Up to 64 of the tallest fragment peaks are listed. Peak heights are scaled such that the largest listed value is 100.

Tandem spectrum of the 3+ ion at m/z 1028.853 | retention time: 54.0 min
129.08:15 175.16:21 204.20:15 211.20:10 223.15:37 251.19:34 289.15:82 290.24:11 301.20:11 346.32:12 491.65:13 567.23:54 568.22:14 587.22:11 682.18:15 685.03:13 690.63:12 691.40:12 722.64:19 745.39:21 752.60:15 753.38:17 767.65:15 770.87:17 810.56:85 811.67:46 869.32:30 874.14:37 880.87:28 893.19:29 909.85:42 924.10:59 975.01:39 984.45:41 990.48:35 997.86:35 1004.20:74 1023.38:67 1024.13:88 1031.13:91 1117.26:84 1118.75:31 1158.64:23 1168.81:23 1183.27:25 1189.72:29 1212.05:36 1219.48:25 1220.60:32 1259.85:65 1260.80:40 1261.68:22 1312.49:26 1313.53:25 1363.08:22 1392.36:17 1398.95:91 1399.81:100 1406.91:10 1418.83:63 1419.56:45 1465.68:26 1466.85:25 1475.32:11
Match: GRSPGQLQRPTGVAVDTNGDIIVADYDNR [probable]
Modifications: none
Calculated monoisotopic mass: 3083.5384 Da
Matched intensity: 31%
Cleavages seen: 9 of 28
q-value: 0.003
Protein match: Tripartite motif-containing protein 3 (Trim3, Q9R1R2)
Residues: 527-555
Taxon: Mus musculus
Measured neutral mass: 3083.537 Da
Fragment ions:
129.08 15 unknown
175.16 21 y_1
204.20 15 unknown
211.20 10 unknown
223.15 37 unknown
251.19 34 unknown
289.15 82 y_2
290.24 11 unknown
301.20 11 b_3
346.32 12 unknown
491.65 13 unknown
567.23 54 y_4
568.22 14 y_4 M+1
587.22 11 unknown
682.18 15 y_5
685.03 13 unknown
690.63 12 unknown
691.40 12 unknown
722.64 19 unknown
745.39 21 b_22+++
752.60 15 unknown
753.38 17 y_6
767.65 15 unknown
770.87 17 unknown
810.56 85 b_16++
811.67 46 unknown
869.32 30 unknown
874.14 37 unknown
880.87 28 unknown
893.19 29 unknown
909.85 42 unknown
924.10 59 unknown
975.01 39 unknown
984.45 41 unknown
990.48 35 unknown
997.86 35 unknown
1004.20 74 b_20++
1023.38 67 unknown
1024.13 88 unknown
1031.13 91 unknown
1117.26 84 b_22++
1118.75 31 unknown
1158.64 23 unknown
1168.81 23 unknown
1183.27 25 unknown
1189.72 29 unknown
1212.05 36 unknown
1219.48 25 unknown
1220.60 32 unknown
1259.85 65 b_25++
1260.80 40 unknown
1261.68 22 unknown
1312.49 26 unknown
1313.53 25 unknown
1363.08 22 unknown
1392.36 17 unknown
1398.95 91 b_27++
1399.81 100 unknown
1406.91 10 unknown
1418.83 63 unknown
1419.56 45 unknown
1465.68 26 y_13
1466.85 25 y_13 M+1
1475.32 11 unknown

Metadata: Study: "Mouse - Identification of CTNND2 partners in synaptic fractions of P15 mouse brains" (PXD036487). The biological material was derived from Mus musculus. Experimental condition: strain: Swiss; material: brain synaptic membrane fraction; time: postnatal day 15. The sample was digested using trypsin. Mass spectrometer Orbitrap Fusion, fragmentation HCD. Expect fragment mass errors of up to 0.5 m/z.